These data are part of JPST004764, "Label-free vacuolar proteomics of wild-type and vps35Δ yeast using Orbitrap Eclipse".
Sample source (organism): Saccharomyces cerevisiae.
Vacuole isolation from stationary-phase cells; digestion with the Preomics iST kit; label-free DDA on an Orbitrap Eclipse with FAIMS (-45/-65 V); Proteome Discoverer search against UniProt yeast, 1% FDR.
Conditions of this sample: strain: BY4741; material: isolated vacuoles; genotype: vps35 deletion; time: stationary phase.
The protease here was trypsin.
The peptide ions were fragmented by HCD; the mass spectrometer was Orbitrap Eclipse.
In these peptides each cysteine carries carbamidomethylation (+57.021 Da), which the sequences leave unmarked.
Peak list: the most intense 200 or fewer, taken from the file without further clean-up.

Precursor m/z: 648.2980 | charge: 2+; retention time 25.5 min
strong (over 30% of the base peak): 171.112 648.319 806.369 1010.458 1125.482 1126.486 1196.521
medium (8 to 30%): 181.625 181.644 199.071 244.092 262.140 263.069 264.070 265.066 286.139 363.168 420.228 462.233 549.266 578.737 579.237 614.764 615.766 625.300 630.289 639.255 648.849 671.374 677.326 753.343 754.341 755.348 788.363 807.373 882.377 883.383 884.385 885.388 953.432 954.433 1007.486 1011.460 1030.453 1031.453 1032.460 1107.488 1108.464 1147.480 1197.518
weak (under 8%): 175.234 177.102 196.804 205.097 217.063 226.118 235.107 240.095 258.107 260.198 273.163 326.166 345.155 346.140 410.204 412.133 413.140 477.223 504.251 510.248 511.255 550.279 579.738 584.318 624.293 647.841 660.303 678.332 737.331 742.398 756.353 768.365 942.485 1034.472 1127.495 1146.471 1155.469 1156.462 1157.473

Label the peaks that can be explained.
1125.482,y9
806.369,y6
1126.486,y9 iso1
1010.458,y8
1196.521,y10
171.112,b2
1197.518,y10 iso1
677.326,y5
953.432,y7
1011.460,y8 iso1
807.373,y6 iso1
420.228,y3
549.266,y4
1108.464,y9-NH3
1107.488,y9-H2O
788.363,y6-H2O
286.139,b3
954.433,y7 iso1
244.092,internal ADG
678.332,y5 iso1
240.095,internal EQ-H2O
660.303,y5-NH3
260.198,y2
1127.495,y9 iso2
477.223,y7^2
177.102,internal GF-CO
258.107,internal EQ
205.097,internal GF

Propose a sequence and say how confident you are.
VADGFEQECLK - 99%

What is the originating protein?
Sorting nexin-4 (SNX4, P47057), residues 371 to 381.

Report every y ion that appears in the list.
y2, y3, y4, y5, y6, y7, y8, y9 and y10.